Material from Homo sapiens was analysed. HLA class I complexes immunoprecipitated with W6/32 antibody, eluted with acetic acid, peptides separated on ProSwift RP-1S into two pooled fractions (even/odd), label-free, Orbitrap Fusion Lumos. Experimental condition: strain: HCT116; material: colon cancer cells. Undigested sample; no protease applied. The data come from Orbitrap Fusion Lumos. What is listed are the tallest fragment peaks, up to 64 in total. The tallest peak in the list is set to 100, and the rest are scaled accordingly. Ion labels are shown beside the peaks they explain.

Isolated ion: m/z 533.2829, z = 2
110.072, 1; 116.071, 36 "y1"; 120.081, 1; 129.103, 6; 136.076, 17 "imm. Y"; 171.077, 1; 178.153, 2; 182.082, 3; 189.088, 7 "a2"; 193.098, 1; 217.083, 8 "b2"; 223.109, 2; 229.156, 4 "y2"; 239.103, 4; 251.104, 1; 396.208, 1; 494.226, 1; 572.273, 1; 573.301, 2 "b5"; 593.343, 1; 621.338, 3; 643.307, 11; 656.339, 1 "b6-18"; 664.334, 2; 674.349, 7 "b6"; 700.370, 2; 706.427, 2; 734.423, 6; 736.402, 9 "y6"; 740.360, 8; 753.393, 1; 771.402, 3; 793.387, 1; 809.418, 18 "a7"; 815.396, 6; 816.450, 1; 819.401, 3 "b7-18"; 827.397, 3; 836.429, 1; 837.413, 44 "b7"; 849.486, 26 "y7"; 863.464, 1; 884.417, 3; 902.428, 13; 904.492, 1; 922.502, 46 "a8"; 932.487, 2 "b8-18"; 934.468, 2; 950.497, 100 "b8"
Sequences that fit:
1. SELSRTYLP	0.99
Mods: none; Elemental formula: C47H76N12O16; Monoisotopic mass: 1064.5502 Da; Bond coverage: 6 of 8; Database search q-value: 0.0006; Protein match: Cytosolic carboxypeptidase 1 (AGTPBP1, Q9UPW5); Protein positions: 1218-1226; Neutral mass: 1064.551 Da
Apparently also in the isolation window: YSDKYGLGY (2+), giving 182.082 is y1; 239.103 is y2; 251.104 is b2; 494.226 is b4; 572.273 is y5; 700.370 is y6; 815.396 is y7; 827.397 is b7; 884.417 is b8; 902.428 is y8